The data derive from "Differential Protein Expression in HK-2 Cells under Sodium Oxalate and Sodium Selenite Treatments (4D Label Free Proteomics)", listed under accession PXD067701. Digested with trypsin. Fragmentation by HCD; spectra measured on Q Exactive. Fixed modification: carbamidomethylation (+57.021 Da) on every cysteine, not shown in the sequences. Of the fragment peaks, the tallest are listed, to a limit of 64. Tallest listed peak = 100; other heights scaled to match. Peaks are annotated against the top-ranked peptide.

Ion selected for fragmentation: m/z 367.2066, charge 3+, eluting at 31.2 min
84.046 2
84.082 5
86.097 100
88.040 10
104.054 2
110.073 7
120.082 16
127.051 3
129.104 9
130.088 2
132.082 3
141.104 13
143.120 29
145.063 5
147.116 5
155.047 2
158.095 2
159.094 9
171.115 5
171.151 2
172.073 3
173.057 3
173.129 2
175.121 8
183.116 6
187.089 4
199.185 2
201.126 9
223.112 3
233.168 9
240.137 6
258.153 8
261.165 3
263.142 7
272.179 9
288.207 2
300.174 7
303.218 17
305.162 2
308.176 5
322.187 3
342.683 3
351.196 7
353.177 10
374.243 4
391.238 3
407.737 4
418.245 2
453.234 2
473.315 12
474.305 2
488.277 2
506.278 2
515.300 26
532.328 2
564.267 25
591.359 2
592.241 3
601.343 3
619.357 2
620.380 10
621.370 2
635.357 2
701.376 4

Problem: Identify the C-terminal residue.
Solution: Arginine, written R.

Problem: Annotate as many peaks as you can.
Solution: {"y1 +R": 175.121, "y2 +K": 303.218, "y3 +D": 418.245, "y4 +P": 515.300, "y4++": 258.153, "y5 +W": 701.376, "y5++": 351.196, "y6++ +L": 407.737, "b2 +DG": 173.057, "y1-NH3": 158.095, "y5-NH3++": 342.683, "b2-H2O": 155.047, "a1": 88.040, "a2": 145.063, "int. GI-CO": 143.120, "int. GI": 171.115, "int. LW-CO": 272.179, "int. LW": 300.174, "K-NH3 immonium": 84.082, "L/I immonium": 86.097, "W immonium": 159.094}

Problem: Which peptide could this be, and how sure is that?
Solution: DGILWPDKR
P(correct): 0.99